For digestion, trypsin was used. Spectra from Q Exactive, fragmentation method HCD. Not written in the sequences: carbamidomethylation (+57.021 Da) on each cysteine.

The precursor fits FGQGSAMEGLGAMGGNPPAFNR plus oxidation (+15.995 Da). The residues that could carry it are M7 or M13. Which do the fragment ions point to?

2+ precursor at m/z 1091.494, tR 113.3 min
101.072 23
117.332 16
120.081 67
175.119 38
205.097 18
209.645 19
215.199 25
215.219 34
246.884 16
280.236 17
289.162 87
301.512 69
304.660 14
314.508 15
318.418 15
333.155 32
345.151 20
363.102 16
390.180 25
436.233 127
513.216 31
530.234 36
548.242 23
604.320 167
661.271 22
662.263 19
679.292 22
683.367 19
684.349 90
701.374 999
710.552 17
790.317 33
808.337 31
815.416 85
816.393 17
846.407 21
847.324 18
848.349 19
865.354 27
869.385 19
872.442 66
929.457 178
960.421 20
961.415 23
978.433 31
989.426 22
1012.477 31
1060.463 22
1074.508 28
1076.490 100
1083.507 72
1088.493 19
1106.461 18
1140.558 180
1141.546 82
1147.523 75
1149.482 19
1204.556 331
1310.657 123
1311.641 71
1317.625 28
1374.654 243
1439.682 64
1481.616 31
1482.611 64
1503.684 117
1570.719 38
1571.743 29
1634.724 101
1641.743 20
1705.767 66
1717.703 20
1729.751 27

The ion evidence from y12 at 1204.556, y14 at 1374.654 and y15 at 1503.684 matches a modified M13 and not a modification on M7. The site of modification is M13; the peptide is FGQGSAMEGLGAM[Oxidation]GGNPPAFNR.

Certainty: 0.99
Fragment annotation:
701.374 → y6
1204.556 → y12
1374.654 → y14
1140.558 → y12-CH4SO
929.457 → y9
604.320 → y5
436.233 → y3
1310.657 → y14-CH4SO
1503.684 → y15
1634.724 → y16
1076.490 → y10
684.349 → y6-NH3
289.162 → y2
815.416 → y7
1147.523 → y11
120.081 → immonium F
872.442 → y8
1705.767 → y17
175.119 → y1
530.234 → b6-H2O
790.317 → b8-H2O
333.155 → b3
808.337 → b8
978.433 → b10
1481.616 → b16
1317.625 → y13
865.354 → b9
1729.751 → b19-NH3
390.180 → b4
101.072 → immonium Q
961.415 → b10-NH3
548.242 → b6
679.292 → b7
661.271 → b7-H2O
960.421 → b10-H2O
1088.493 → b12-H2O
662.263 → b7-NH3
205.097 → b2
847.324 → b9-H2O